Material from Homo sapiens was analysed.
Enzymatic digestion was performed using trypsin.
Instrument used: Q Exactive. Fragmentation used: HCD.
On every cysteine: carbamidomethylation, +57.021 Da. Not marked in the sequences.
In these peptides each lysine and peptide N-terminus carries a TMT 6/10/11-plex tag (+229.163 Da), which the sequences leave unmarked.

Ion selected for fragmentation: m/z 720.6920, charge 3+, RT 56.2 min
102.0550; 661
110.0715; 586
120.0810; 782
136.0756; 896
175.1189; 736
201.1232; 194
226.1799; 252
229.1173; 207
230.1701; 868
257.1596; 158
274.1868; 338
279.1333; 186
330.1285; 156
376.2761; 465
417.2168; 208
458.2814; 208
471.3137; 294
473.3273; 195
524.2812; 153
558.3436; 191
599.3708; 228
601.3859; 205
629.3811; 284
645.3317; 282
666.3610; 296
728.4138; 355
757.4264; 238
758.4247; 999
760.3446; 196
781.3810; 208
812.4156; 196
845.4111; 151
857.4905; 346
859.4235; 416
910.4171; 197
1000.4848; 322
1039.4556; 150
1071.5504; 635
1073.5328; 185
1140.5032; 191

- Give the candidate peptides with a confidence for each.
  {"GAISAEVYTEEDAASYVR": 0.99}

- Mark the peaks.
  m/z 175.1189: y1
m/z 274.1868: y2
m/z 524.2812: y4
m/z 666.3610: y6
m/z 781.3810: y7
m/z 910.4171: y8
m/z 1039.4556: y9
m/z 1140.5032: y10
m/z 471.3137: b3
m/z 558.3436: b4
m/z 629.3811: b5
m/z 758.4247: b6
m/z 857.4905: b7
m/z 257.1596: y2-17
m/z 601.3859: a5
m/z 102.0550: imm E
m/z 136.0756: imm Y
m/z 230.1701: cleaved tag

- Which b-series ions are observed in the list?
  b3, b4, b5, b6 and b7.

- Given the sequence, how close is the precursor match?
  The mass error is -2.0 ppm, as the calculated m/z is 720.6935.

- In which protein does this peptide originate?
  cAMP-dependent protein kinase type I-alpha regulatory subunit (PRKAR1A, P10644), residues 98 to 115.